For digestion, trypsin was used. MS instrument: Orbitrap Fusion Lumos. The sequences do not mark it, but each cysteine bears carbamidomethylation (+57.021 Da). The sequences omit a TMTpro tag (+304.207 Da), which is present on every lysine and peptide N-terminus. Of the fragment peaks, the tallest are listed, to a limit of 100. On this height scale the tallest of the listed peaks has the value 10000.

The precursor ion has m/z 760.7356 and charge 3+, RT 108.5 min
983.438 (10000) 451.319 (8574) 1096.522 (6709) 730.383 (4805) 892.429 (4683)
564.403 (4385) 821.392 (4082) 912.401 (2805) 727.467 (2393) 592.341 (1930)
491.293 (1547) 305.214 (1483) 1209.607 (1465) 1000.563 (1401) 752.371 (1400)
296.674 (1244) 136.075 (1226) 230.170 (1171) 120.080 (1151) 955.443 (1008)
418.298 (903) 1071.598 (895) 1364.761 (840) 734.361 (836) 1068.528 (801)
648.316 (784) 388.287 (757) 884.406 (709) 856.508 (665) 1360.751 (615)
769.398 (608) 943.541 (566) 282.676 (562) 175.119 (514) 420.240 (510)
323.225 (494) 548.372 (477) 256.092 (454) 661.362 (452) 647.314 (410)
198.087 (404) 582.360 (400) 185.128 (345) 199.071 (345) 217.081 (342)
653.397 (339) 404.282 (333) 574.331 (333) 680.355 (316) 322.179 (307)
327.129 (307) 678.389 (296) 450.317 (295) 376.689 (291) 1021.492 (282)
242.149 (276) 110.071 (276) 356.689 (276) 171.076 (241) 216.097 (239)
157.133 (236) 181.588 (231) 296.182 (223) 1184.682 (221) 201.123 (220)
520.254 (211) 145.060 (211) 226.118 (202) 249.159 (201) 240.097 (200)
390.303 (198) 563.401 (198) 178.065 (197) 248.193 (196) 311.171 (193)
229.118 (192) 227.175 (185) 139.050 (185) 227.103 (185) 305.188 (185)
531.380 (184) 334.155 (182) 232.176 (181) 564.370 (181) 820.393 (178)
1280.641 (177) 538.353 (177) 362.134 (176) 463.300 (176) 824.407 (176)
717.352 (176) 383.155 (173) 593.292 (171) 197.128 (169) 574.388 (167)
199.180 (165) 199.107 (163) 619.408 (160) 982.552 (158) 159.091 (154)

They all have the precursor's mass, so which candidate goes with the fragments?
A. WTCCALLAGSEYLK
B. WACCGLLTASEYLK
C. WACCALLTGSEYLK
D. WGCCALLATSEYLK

The answer is A, WTCCALLAGSEYLK.

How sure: 99%
Annotation:
  983.438 b5+
  451.319 y1+
  1096.522 b6+
  564.403 y2+
  912.401 b4+
  727.467 y3+
  592.341 b2+
  491.293 b1+
  305.214 intact tag
  1209.607 b7+
  1000.563 y6+
  752.371 b3+
  136.075 immonium Y
  955.443 a5+
  1071.598 y7+
  734.361 b3-H2O+
  1068.528 a6+
  884.406 a4+
  856.508 y4+
  943.541 y5+
  420.240 y4-NH3++
  198.087 int(AGS-H2O)
  185.128 int(AL)
  199.071 int(SE-H2O)
  217.081 int(SE)
  574.331 b2-H2O+
  242.149 int(LAG)
  216.097 int(AGS)
  157.133 int(AL-CO)
  1184.682 y8+
  145.060 int(GS)
  227.175 int(LL)
  1280.641 b8+
  463.300 a1+
  199.180 int(LL-CO)
  982.552 y6-H2O+
  159.091 immonium W